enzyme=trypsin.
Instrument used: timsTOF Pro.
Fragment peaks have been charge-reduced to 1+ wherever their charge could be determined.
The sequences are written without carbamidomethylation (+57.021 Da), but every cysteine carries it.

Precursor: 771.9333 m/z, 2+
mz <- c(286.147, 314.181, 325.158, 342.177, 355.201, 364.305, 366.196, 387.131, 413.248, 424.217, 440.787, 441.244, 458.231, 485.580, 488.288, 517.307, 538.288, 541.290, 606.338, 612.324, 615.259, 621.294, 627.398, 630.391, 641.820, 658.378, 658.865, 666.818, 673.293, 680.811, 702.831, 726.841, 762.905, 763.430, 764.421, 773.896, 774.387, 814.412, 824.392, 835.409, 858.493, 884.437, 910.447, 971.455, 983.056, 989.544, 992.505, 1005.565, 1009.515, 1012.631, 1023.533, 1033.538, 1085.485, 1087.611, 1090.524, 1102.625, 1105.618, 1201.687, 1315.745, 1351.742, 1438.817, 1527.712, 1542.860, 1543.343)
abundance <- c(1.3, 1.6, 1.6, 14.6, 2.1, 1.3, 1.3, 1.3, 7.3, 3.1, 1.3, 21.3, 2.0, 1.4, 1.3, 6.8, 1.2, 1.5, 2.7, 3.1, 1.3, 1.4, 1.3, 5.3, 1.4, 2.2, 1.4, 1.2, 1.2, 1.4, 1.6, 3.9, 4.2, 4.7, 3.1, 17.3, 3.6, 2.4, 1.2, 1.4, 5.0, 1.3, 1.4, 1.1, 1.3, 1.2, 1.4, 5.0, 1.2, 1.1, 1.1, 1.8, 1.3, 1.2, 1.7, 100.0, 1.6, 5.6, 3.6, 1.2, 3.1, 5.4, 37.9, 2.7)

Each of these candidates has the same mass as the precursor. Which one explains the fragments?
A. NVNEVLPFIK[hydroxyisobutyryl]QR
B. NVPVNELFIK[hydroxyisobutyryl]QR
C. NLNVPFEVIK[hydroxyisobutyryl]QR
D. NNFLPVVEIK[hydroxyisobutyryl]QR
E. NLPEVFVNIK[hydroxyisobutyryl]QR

Answer: C (NLNVPFEVIK[hydroxyisobutyryl]QR). b and y ion matches: 2 for A, 2 for B, 12 for C, 3 for D and 4 for E.

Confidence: very likely
Peak annotations: 517.307 = y3, 630.391 = y4, 858.493 = y6, 1005.565 = y7, 1102.625 = y8, 1201.687 = y9, 1315.745 = y10, 658.378 = y10 2+, 342.177 = b3, 441.244 = b4, 538.288 = b5, 814.412 = b7, 286.147 = y2-NH3, 424.217 = b4-NH3, 1351.742 = b11-NH3, 314.181 = a3, 413.248 = a4, 763.430 = p-NH3 2+, 1542.860 = p